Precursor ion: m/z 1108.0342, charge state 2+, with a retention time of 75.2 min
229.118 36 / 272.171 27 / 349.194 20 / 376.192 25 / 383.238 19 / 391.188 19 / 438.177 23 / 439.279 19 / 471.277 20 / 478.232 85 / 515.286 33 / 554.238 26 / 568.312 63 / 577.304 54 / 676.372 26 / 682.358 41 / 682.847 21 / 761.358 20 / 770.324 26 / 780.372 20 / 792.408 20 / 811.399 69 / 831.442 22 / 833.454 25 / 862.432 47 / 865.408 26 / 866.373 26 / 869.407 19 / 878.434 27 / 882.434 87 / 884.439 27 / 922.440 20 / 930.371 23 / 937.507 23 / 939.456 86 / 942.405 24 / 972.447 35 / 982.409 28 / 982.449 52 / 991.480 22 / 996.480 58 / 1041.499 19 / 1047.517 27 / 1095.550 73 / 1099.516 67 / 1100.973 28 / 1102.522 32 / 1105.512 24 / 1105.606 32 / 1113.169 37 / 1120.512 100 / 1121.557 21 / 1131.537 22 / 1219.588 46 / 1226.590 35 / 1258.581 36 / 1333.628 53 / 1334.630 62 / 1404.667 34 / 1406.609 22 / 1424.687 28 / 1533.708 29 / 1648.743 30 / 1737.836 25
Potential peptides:
- [Delta:H(2)C(2)]-LLWENEAGGVEEADVVEMAK: 90%
Modified residues: an acetaldehyde adduct on the N-terminus
Theoretical neutral mass: 2214.0514 Da
Matched intensity: 58%
Bond coverage: 14 of 19
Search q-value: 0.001
Peak labels:
229.118 36 [VE internal] / 272.171 27 [?] / 349.194 20 [y3+] / 376.192 25 [?] / 383.238 19 [?] / 391.188 19 [?] / 438.177 23 [?] / 439.279 19 [?] / 471.277 20 [?] / 478.232 85 [y4+] / 515.286 33 [?] / 554.238 26 [?] / 568.312 63 [b4+] / 577.304 54 [y5+] / 676.372 26 [y6+] / 682.358 41 [b5+] / 682.847 21 [?] / 761.358 20 [?] / 770.324 26 [?] / 780.372 20 [?] / 792.408 20 [?] / 811.399 69 [b6+] / 831.442 22 [?] / 833.454 25 [?] / 862.432 47 [y8+] / 865.408 26 [b7-NH3+] / 866.373 26 [?] / 869.407 19 [?] / 878.434 27 [?] / 882.434 87 [b7+] / 884.439 27 [?] / 922.440 20 [b8-NH3+] / 930.371 23 [?] / 937.507 23 [?] / 939.456 86 [b8+] / 942.405 24 [?] / 972.447 35 [?] / 982.409 28 [?] / 982.449 52 [?] / 991.480 22 [y9+] / 996.480 58 [b9+] / 1041.499 19 [?] / 1047.517 27 [?] / 1095.550 73 [b10+] / 1099.516 67 [prec-NH3++] / 1100.973 28 [?] / 1102.522 32 [y10-H2O+] / 1105.512 24 [?] / 1105.606 32 [?] / 1113.169 37 [?] / 1120.512 100 [y10+] / 1121.557 21 [?] / 1131.537 22 [?] / 1219.588 46 [y11+] / 1226.590 35 [?] / 1258.581 36 [y12-H2O+] / 1333.628 53 [y13+] / 1334.630 62 [y13+ iso1] / 1404.667 34 [y14+] / 1406.609 22 [?] / 1424.687 28 [b13+] / 1533.708 29 [y15+] / 1648.743 30 [?] / 1737.836 25 [b16+]

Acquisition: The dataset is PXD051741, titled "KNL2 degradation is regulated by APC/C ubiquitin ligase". This one is from Arabidopsis thaliana. Recorded for this sample: extract: IgG bead affinity purification, in-gel tryptic digest. Digest: trypsin. These spectra were measured on maXis.